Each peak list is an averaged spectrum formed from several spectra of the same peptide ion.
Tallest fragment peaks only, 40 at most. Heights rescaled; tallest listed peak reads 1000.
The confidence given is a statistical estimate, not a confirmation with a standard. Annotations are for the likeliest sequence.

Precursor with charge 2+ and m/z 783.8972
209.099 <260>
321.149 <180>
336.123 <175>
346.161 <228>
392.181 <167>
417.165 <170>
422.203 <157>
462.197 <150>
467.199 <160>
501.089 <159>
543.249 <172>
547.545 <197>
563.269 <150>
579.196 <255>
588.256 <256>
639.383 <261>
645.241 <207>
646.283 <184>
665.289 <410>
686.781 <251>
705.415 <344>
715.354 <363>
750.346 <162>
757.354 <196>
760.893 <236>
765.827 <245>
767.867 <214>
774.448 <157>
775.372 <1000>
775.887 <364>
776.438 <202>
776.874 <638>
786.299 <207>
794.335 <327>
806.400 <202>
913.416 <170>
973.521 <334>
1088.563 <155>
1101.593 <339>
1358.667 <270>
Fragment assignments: b2 209.099, b8^2 462.197, b11-17^2 588.256, b6 665.289, y13^2 715.354, prec-17^2 775.372, prec-17^2 iso1 775.887, b7 794.335, y9 973.521, y10 1101.593, y12 1358.667
First choice: HAQEQAEELGVSLR
ID confidence: 0.99
Modified residues: none
Formula: C65H107N21O24
Calculated mass: 1565.7798 Da
Explained intensity: 40%
Backbone bonds with an ion: 7 of 13

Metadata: The sample was sourced from Zea mays. Fragmentation used: CID.